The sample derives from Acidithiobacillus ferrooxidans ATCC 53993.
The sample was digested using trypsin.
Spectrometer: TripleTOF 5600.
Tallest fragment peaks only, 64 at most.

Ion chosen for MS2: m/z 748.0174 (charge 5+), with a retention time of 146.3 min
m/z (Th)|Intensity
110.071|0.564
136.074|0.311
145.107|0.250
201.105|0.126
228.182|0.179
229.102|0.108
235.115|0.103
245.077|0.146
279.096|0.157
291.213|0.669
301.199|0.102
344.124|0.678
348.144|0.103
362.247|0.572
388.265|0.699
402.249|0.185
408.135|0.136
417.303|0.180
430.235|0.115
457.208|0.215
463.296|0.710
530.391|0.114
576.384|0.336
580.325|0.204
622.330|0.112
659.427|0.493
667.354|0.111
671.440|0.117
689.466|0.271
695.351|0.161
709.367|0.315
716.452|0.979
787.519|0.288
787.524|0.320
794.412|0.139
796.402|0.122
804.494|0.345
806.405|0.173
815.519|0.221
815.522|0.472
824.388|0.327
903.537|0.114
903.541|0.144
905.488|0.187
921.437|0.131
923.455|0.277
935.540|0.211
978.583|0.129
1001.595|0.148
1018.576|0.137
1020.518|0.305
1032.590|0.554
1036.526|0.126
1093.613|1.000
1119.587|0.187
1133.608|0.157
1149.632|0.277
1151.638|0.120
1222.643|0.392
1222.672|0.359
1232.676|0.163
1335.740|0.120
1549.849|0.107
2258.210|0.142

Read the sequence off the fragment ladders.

A precursor at m/z 748.0174 with charge 5+ means a neutral mass of 3735.051 Da.

Reading from the C-terminal end, the y series starts at water plus a proton (19.018):
y1 291.213: +272.195 = K(+144.10)
y2 362.247: +71.034 = A
y3 463.296: +101.049 = T
y4 576.384: +113.088 = L/I
y5 689.466: +113.082 = L/I
y6 804.494: +115.028 = D
y7 935.540: +131.046 = M
y8 1032.590: +97.050 = P
Remaining mass between the last y ion and MH+: 2703.47 = unidentified residues

b ladder from the N-terminus, baseline proton = 1.007:
b1 417.303: +416.296 = K(+144.10) with the terminal +144.10
b2 530.391: +113.088 = L/I
b3 659.427: +129.036 = E
b4 716.452: +57.025 = G
b5 815.522: +99.070 = V
b6 978.583: +163.061 = Y
b7 1093.613: +115.030 = D
b8 1222.643: +129.030 = E
b9 1335.740: +113.097 = L/I
b11 1549.849: +214.109 = a gap that could be D + V
b? 2258.210: +708.361 = unidentified residues

Between the cleavages of b 2258.210 and y 1032.590, by the precursor mass: 446.27 = unidentified residues

Putting the steps together: [+144.1021]-K[+144.1021]LEGVYDEL{214.109}{708.361}{446.27}PMDLLTAK[+144.1021]. This is not a full sequence. Leu and Ile weigh the same, so both are written L.

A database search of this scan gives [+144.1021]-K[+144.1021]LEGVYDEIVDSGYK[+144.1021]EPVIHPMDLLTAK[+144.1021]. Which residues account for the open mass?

Gap 214.109 -> VD (214.095)
Gap 708.361 -> SGYK[+144.1021]E (708.356)
Gap 446.27 -> PVIH (446.264)
Its calculated mass is 3735.029 Da, and the precursor gives 3735.051.

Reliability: very high, 99%
Peak annotations: 1093.613 b7; 716.452 b4; 463.296 y3; 291.213 y1; 362.247 y2; 110.071 immonium H; 1032.590 y8; 659.427 b3; 815.522 b5; 1222.643 b8; 804.494 y6; 576.384 y4; 787.524 a5; 136.074 immonium Y; 689.466 y5; 457.208 internal-PMDL; 935.540 y7; 580.325 internal-SGYK[+144.1021]; 402.249 internal-K[+144.1021]E; 417.303 b1; 279.096 internal-YD; 245.077 internal-DE; 2258.210 b16; 978.583 b6; 201.105 internal-PM-CO; 1335.740 b9; 1151.638 y18 2+; 530.391 b2; 622.330 internal-GYK[+144.1021]E; 229.102 internal-PM; 1549.849 b11